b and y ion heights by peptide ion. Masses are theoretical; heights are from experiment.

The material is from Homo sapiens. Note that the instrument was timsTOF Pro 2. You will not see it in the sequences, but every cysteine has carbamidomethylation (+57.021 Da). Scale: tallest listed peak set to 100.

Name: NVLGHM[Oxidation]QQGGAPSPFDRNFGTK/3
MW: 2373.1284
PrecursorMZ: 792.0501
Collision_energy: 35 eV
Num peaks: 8
541.275 100 y9 2+
769.364 15 b15 2+
837.421 36 y7
995.963 32 y18 2+
1024.474 82 y19 2+
1081.016 75 y20 2+
1081.542 39 y9
1109.516 38 b11

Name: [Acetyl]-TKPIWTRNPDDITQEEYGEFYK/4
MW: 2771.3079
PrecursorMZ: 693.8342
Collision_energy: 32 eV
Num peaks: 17
310.176 41 y2
403.690 100 y6 2+
457.245 85 y3
520.288 35 b8 2+
586.287 59 y4
643.309 53 y5
647.285 94 y10 2+
683.841 91 b11 2+
740.383 64 b12 2+
790.907 59 b13 2+
806.372 57 y6
919.458 65 b15 2+
935.415 79 y7
983.979 58 b16 2+
1064.457 33 y8
1192.516 43 y9
1293.563 20 y10

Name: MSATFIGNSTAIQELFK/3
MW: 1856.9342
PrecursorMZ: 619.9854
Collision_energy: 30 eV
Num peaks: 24
219.080 80 b2
294.181 60 y2
389.229 67 y6 2+
391.165 33 b4
407.265 81 y3
518.787 50 y9 2+
536.308 52 y4
538.233 36 b5
575.809 93 y10 2+
604.320 58 y11 2+
651.317 37 b6
660.862 64 y12 2+
664.366 67 y5
708.339 28 b7
777.451 52 y6
822.381 49 b8
848.488 100 y7
909.413 26 b9
949.535 46 y8
1036.567 49 y9
1081.498 35 b11
1150.610 33 y10
1207.632 25 y11
1451.683 28 b14

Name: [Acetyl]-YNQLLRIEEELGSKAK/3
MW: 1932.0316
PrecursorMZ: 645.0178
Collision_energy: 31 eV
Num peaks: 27
320.124 35 b2
366.716 45 y7 2+
415.730 42 b6 2+
431.237 39 y8 2+
433.277 21 y4
448.183 33 b3
490.298 100 y5
495.759 38 y9 2+
536.793 52 b8 2+
561.267 33 b4
601.314 43 b9 2+
603.382 65 y6
630.351 39 y11 2+
674.351 28 b5
686.893 62 y12 2+
732.425 38 y7
743.435 32 y13 2+
807.465 39 y14 2+
830.452 23 b6
861.468 28 y8
864.486 37 y15 2+
943.536 17 b7
990.510 31 y9
1072.579 13 b8
1103.594 32 y10
1201.621 30 b9
1330.664 22 b10

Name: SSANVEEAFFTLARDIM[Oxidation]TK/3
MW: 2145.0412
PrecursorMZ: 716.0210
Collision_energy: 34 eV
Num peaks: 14
360.151 20 b4
395.196 47 y3
459.220 42 b5
482.268 80 y8 2+
532.792 100 y9 2+
715.379 58 y12 2+
779.900 43 y13 2+
844.422 74 y14 2+
893.956 63 y15 2+
950.977 51 y16 2+
963.529 52 y8
986.496 46 y17 2+
1064.577 43 y9
1429.751 34 y12

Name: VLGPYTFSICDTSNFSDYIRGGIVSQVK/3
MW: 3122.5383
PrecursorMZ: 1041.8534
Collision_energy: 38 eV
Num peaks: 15
530.297 41 b5
560.340 91 y5
610.362 91 y11 2+
631.345 81 b6
778.413 34 b7
865.445 66 b8
935.987 100 y17 2+
978.529 42 b9
1073.515 58 y19 2+
1130.057 70 y20 2+
1173.573 75 y21 2+
1247.108 60 y22 2+
1297.631 74 y23 2+
1427.689 87 y25 2+
1456.200 23 y26 2+

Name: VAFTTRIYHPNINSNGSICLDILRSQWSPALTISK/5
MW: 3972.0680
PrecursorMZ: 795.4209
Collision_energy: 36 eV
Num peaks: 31
347.229 24 y3
365.229 35 y7 2+
448.277 69 y4
561.361 27 y5
609.330 57 y11 2+
632.398 57 y6
650.844 48 b11 2+
687.380 37 y12 2+
707.385 45 b12 2+
729.451 77 y7
743.922 62 y13 2+
764.407 52 b13 2+
800.464 41 y14 2+
807.923 48 b14 2+
816.483 28 y8
857.978 100 y15 2+
864.944 49 b15 2+
893.455 4 b16 2+
914.520 61 y16 2+
936.971 55 b17 2+
952.525 25 b8
993.513 59 b18 2+
994.535 100 y17 2+
1002.562 22 y9
1051.077 45 y18 2+
1073.529 30 b19 2+
1089.584 30 b9
1123.104 41 y20 2+
1180.126 34 y21 2+
1217.652 21 y11
1300.668 38 b23 2+

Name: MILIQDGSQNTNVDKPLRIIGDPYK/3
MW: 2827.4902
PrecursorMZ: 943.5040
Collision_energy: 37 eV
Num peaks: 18
245.132 88 b2
358.216 58 b3
407.229 98 y3
471.300 92 b4
650.393 68 y11 2+
771.407 54 b7
858.439 35 b8
864.986 100 y15 2+
986.498 17 b9
1058.063 28 y19 2+
1115.577 49 y20 2+
1125.617 60 b20 2+
1179.606 55 y21 2+
1211.642 45 b22 2+
1236.148 74 y22 2+
1292.690 7 y23 2+
1299.778 48 y11
1341.700 74 b24 2+

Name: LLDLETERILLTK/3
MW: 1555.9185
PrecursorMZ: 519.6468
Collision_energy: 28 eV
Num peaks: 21
248.160 20 y2
342.202 27 b3
361.245 24 y3
474.329 19 y4
485.764 28 b8 2+
487.306 19 y8 2+
542.306 20 b9 2+
551.827 21 y9 2+
587.413 15 y5
608.369 21 y10 2+
665.882 100 y11 2+
722.424 52 y12 2+
743.514 8 y6
814.419 16 b7
872.556 16 y7
970.520 18 b8
973.604 8 y8
1083.604 16 b9
1102.647 11 y9
1196.688 20 b10
1215.731 18 y10

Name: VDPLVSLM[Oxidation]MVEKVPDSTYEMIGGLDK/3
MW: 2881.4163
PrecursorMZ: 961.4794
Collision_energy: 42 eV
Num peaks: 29
312.155 17 b3
425.239 76 b4
432.245 50 y4
489.267 83 y5
524.308 34 b5
611.340 38 b6
679.857 75 b12 2+
713.332 87 y13 2+
724.424 8 b7
729.391 83 b13 2+
733.391 76 y7
762.866 81 y14 2+
862.434 83 y8
871.459 61 b8
891.435 100 y16 2+
1002.500 41 b9
1006.489 80 y18 2+
1025.497 61 y9
1101.568 86 b10
1126.545 58 y10
1136.549 44 y20 2+
1180.065 87 y21 2+
1229.599 46 y22 2+
1230.611 61 b11
1286.141 68 y23 2+
1334.668 56 y24 2+
1392.181 46 y25 2+
1425.657 30 y13
1457.774 71 b13

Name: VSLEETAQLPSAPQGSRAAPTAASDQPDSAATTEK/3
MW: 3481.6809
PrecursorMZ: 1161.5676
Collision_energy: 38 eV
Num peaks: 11
478.251 82 y4
558.277 89 b5
858.420 44 b8
971.504 61 b9
1129.038 93 y23 2+
1155.589 85 b11
1164.557 98 y24 2+
1226.626 27 b12
1256.599 100 y26 2+
1377.170 89 y28 2+
1589.729 86 y16

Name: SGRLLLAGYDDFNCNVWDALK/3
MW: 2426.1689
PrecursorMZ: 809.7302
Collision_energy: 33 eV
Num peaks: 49
260.197 11 y2
301.162 11 b3
320.711 2 b6 2+
331.234 20 y3
384.740 11 b8 2+
414.246 12 b4
423.229 17 y7 2+
446.261 79 y4
466.272 26 b9 2+
503.245 23 y8 2+
523.785 25 b10 2+
527.330 49 b5
560.266 63 y9 2+
581.299 60 b11 2+
632.340 100 y5
633.800 28 y10 2+
640.414 92 b6
654.833 32 b12 2+
691.314 12 y11 2+
711.451 63 b7
711.854 29 b13 2+
731.409 29 y6
748.827 9 y12 2+
768.473 28 b8
791.870 22 b14 2+
830.359 15 y13 2+
845.452 61 y7
848.891 27 b15 2+
858.870 23 y14 2+
894.388 27 y15 2+
898.425 52 b16 2+
931.536 33 b9
950.930 13 y16 2+
991.465 13 b17 2+
1005.482 67 y8
1007.472 15 y17 2+
1046.563 18 b10
1048.978 34 b18 2+
1084.497 14 b19 2+
1119.525 70 y9
1141.039 13 b20 2+
1142.065 22 y19 2+
1161.590 45 b11
1266.594 8 y10
1308.658 10 b12
1381.620 12 y11
1422.701 8 b13
1496.647 21 y12
1582.732 9 b14

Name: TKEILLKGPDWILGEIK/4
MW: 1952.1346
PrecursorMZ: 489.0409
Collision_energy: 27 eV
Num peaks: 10
260.197 38 y2
359.193 20 b3
413.773 52 b7 2+
446.261 27 y4
548.324 32 b10 2+
559.345 100 y5
585.361 10 b5
641.364 25 b11 2+
697.906 61 b12 2+
698.445 36 b6